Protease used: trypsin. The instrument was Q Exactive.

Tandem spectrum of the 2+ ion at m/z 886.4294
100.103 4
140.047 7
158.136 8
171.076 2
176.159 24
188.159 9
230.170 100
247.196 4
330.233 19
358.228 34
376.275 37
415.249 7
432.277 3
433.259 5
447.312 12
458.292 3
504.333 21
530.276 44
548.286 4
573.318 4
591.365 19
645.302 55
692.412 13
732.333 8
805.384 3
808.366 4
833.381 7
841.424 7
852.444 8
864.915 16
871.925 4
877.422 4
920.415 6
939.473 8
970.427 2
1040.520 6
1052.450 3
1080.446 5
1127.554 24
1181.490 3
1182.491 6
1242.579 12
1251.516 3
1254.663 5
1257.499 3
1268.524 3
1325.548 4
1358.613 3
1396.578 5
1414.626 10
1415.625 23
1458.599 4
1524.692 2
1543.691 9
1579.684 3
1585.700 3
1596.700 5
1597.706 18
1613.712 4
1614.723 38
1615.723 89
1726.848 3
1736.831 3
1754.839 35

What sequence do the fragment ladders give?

Precursor m/z 886.4294, charge 2+, neutral mass 1770.844 Da.

For the y series, read from the C-terminus and start from water plus a proton (19.018):
y1 376.275: +357.257 = K(+229.16)
y2 447.312: +71.037 = A
y3 504.333: +57.021 = G
y4 591.365: +87.032 = S
y5 692.412: +101.047 = T
y6 852.444: +160.032 = C(+57.02)
y7 939.473: +87.029 = S
y8 1040.520: +101.047 = T
y9 1127.554: +87.034 = S
y10 1242.579: +115.025 = D
y12 1414.626: +172.047 = a gap that fits D + G (order open)
End of the y ladder to MH+: 357.23 = Q with the terminal +229.16

b series, reading in from the N-terminus, initial value a proton (1.007):
b1 358.228: +357.221 = Q with the terminal +229.16
b2 415.249: +57.021 = G
b3 530.276: +115.027 = D
b4 645.302: +115.026 = D
b5 732.333: +87.031 = S
b6 833.381: +101.048 = T
b7 920.415: +87.034 = S
b8 1080.446: +160.031 = C(+57.02)
b9 1181.490: +101.044 = T
b10 1268.524: +87.034 = S
b11 1325.548: +57.024 = G
b12 1396.578: +71.030 = A
Subtracting water and the last b ion from MH+: 357.26 = K(+229.16)

[TMT6plex]-QGDDSTSC[Carbamidomethyl]TSGAK[TMT6plex] is the matched peptide, and its calculated mass is 1770.846 Da.

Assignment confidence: 99%
Assignments: {"376.275": "y1", "447.312": "y2", "504.333": "y3", "591.365": "y4", "692.412": "y5", "852.444": "y6", "939.473": "y7", "1040.520": "y8", "1127.554": "y9", "1242.579": "y10", "1414.626": "y12", "358.228": "b1", "415.249": "b2", "530.276": "b3", "645.302": "b4", "732.333": "b5", "833.381": "b6", "920.415": "b7", "1080.446": "b8", "1181.490": "b9", "1268.524": "b10", "1325.548": "b11", "1396.578": "b12", "330.233": "a1", "805.384": "a6", "1052.450": "a8", "877.422": "p-H2O^2", "230.170": "intact tag"}